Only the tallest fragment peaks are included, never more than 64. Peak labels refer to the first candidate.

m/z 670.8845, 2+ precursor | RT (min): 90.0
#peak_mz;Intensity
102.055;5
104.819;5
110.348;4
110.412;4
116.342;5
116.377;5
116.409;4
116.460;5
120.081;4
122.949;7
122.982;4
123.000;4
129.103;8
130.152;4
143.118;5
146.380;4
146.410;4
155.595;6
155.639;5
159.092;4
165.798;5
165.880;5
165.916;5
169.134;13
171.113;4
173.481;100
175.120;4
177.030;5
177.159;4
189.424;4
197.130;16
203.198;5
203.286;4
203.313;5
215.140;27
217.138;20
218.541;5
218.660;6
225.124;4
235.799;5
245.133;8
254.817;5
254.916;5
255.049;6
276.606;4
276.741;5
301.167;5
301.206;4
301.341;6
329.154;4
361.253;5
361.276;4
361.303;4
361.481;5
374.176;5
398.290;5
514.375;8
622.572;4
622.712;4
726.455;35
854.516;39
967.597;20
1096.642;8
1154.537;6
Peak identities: y1 175.120 | y4 514.375 | y6 726.455 | y8 854.516 | y9 967.597 | y10 1096.642 | b2 245.133 | b3 374.176 | a2 217.138 | Imm-E 102.055
Proposed peptides:
1) LMELGAPDIIIR (99%)
Mods: none; Calculated mass: 1339.7534 Da; Error: +0.8 ppm; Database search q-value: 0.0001; Protein: DNA-directed RNA polymerase subunit beta' (rpoC, Q727C6); Position in protein: 288-299; Species: Nitratidesulfovibrio vulgaris; Neutral mass: 1339.754 Da

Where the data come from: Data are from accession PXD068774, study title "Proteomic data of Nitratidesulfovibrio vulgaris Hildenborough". Sample: Nitratidesulfovibrio vulgaris str. Hildenborough. Experimental condition: strain: Hildenborough DSM 644; material: whole cell pellet; treatment: no sulfamethoxazole; dose: 0 µM; medium: hydrogen, acetate, sulfate; time: day 31, late stationary phase; extract: tryptic digest of crude extract. The digestion used trypsin. Precursors were fragmented using HCD; instrument: Orbitrap Fusion.